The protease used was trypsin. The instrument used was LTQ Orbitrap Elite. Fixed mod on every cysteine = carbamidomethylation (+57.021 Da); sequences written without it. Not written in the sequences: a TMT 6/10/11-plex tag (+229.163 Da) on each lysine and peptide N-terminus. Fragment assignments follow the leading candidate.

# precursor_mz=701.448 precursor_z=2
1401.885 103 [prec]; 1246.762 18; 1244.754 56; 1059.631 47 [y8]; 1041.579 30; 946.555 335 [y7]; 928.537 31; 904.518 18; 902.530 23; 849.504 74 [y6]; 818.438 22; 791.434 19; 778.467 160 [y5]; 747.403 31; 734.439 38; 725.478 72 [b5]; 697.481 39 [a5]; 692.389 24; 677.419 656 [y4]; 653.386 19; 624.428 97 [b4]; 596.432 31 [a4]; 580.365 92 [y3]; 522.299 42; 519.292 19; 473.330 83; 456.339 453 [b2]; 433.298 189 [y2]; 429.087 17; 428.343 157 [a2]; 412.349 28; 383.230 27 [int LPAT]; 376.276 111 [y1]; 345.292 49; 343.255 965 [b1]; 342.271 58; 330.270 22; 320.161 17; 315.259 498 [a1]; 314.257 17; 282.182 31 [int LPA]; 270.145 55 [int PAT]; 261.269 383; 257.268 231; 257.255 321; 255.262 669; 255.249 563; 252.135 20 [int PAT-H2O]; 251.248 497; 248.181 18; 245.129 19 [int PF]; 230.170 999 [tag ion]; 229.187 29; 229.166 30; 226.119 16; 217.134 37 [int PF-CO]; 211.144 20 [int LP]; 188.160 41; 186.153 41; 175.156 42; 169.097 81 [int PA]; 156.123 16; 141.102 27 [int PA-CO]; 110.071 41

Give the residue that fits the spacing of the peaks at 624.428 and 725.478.
The observed gap, 101.050, agrees with the residue mass of threonine (T), 101.048.

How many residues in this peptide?
Length: 9 residues.

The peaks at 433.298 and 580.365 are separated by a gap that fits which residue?
gap=147.067; residue=phenylalanine (F); residue mass=147.068

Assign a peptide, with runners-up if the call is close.
1) LLPATPFGK [99%]

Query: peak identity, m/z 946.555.
m/z 946.555 is labelled y7, which refers to the last 7 residues (PATPFGK), charge 1+.

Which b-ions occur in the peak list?
b1, b2, b4 and b5.

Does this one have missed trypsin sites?
No missed sites.